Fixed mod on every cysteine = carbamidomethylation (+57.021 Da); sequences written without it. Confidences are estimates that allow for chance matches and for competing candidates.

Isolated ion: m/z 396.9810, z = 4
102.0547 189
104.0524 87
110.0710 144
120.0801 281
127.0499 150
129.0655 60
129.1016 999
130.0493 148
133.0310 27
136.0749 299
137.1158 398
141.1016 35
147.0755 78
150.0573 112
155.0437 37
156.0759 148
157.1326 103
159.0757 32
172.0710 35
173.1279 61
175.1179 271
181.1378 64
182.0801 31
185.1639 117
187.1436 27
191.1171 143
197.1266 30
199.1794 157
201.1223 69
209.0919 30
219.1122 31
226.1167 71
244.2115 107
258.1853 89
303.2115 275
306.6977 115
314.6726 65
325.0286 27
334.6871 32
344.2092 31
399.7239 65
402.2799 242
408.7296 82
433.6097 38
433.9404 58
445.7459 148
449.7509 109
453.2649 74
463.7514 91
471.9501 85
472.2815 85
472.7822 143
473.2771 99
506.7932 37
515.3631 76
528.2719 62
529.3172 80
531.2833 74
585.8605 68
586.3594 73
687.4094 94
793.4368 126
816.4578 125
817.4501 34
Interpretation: GNDKLIKEGDIVKR
ID confidence: 0.99
Modified residues: none
Formula: C68H121N21O22
Monoisotopic mass: 1583.8995 Da
Precursor error: -2.9 ppm
Intensity explained: 33%
Species: Homo sapiens
Residues the ladder does not order: G1-N2, G9-D10
Fragment annotation: 102.0547 E immonium | 155.0437 b2-NH3 | 172.0710 b2 | 175.1179 y1 | 258.1853 y4(2+) | 303.2115 y2 | 344.2092 y6(2+) | 399.7239 y7-H2O(2+) | 402.2799 y3 | 408.7296 y7(2+) | 433.6097 y11(3+) | 433.9404 y11(3+) M+1 | 449.7509 b8(2+) | 471.9501 y12(3+) | 472.2815 y12(3+) M+1 | 472.7822 y8(2+) | 515.3631 y4 | 528.2719 b5 | 529.3172 y9(2+) | 585.8605 y10(2+) | 586.3594 y10(2+) M+1 | 687.4094 y6 | 816.4578 y7

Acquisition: Sample from Homo sapiens. Sample details: material: cell lysate; method: SILAC, Q Exactive; silac pair: MCF-10A vs MCF-7. Fragmented by HCD.